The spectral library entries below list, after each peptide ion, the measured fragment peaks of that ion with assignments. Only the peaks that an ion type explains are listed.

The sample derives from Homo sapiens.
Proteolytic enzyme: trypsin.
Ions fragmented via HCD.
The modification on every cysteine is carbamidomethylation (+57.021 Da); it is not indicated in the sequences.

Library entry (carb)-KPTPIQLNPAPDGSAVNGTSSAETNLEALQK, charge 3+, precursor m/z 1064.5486
[129.102, 23%] <y1-H2O>
[130.087, 15%] <y1-NH3>
[147.113, 26%] <y1>
[258.145, 20%] <y2-NH3>
[270.109, 42%] <internal PDG>
[275.172, 23%] <y2>
[357.140, 17%] <internal PDGS>
[388.256, 26%] <y3>
[428.178, 20%] <internal PDGSA>
[459.294, 42%] <y4>
[468.269, 18%] <b8++>
[527.246, 22%] <internal PDGSAV>
[580.345, 16%] <b5>
[588.335, 25%] <y5>
[821.487, 17%] <b7>
[916.512, 29%] <y8>
[918.507, 21%] <b8-NH3>
[935.533, 57%] <b8>
[1045.010, 29%] <y21++>
[1045.507, 42%] <y21++ M+1>
[1086.592, 28%] <b10-NH3>
[1103.623, 100%] <b10>
[1116.592, 44%] <y10>
[1129.549, 28%] <b23-H2O++>
[1203.621, 40%] <y11>
[1290.655, 39%] <y12>
[1298.668, 34%] <b12-NH3>
[1448.729, 28%] <y14>
[1545.734, 15%] <y15-NH3>
[1562.764, 41%] <y15>
[1629.848, 16%] <b16>
Confidence: 0.99

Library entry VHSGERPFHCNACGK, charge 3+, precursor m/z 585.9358
[110.072, 53%] <imm(H)>
[129.103, 24%] <y1-H2O>
[130.087, 6%] <y1-NH3>
[133.044, 3%] <imm(C(cam))>
[147.113, 9%] <y1>
[186.125, 6%] <y2-H2O>
[204.136, 13%] <y2>
[209.141, 20%] <a2>
[225.100, 6%] <internal HS>
[237.136, 72%] <b2>
[324.169, 2%] <b3>
[364.167, 13%] <y3>
[430.206, 3%] <internal SGER>
[435.205, 2%] <y4>
[549.246, 2%] <y5>
[552.913, 44%] <y14+++>
[579.931, 15%] <precursor-H2O+++>
[709.283, 8%] <y6>
[716.817, 14%] <y12++>
[751.328, 8%] <y13-H2O++>
[760.335, 100%] <y13++>
[828.866, 5%] <y14++>
[892.443, 3%] <b8-H2O>
[1090.452, 3%] <y9>
Confidence: 0.99